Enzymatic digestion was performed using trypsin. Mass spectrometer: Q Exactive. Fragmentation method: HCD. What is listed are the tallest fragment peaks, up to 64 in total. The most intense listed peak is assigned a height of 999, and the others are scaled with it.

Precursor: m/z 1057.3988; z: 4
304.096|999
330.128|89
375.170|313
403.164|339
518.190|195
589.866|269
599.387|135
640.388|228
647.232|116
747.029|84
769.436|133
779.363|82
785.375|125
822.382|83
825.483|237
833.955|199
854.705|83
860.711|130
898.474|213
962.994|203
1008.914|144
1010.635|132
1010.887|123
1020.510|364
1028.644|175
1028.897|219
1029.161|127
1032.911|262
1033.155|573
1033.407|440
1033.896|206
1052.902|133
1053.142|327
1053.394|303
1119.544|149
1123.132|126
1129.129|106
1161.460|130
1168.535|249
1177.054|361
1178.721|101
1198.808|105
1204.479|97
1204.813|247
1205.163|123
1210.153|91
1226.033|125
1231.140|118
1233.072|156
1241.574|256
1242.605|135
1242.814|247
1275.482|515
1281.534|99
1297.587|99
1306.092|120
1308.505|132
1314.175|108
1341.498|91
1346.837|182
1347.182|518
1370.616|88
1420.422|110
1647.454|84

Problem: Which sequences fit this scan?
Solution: GMDVDEDDS(+79.97)DDDEEEDS(+79.97)EDEEEEETPKKPEPINKK (high)

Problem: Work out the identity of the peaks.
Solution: {"y5": 599.387, "y7": 825.483, "y10": 1178.721, "y10^2": 589.866, "y11^2": 640.388, "y13^2": 769.436, "y14^2": 833.955, "y15^2": 898.474, "y16^2": 962.994, "y17^2": 1020.510, "y19^2": 1168.535, "y19^3": 779.363, "y20^2": 1226.033, "y21^3": 860.711, "y31^3": 1275.482, "y32^3": 1308.505, "y33^3": 1346.837, "b3": 304.096, "b4": 403.164, "b5": 518.190, "b6": 647.232, "b14": 1647.454, "y19-H3PO4^2": 1119.544, "y20-H3PO4^2": 1177.054, "y21-H3PO4^2": 1241.574, "y22-H3PO4^2": 1306.092, "y23-H3PO4^2": 1370.616, "b13-H3PO4": 1420.422, "a4": 375.170, "prec-H3PO4^4": 1032.911, "prec-H2O^4": 1052.902, "prec-NH3^4": 1053.142, "int DVD": 330.128, "prec-H3PO4^4 isotope": 1033.155, "prec-H3PO4^4 2nd isotope": 1033.407, "prec-NH3^4 isotope": 1053.394, "y33^3 isotope": 1347.182}

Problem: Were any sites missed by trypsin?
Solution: 2 found, after K27 and K34.

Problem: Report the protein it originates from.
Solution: Histone deacetylase HDT2 (HDT2, Q56WH4), residues 175 to 209 (not unique: other genes encoding it, 3).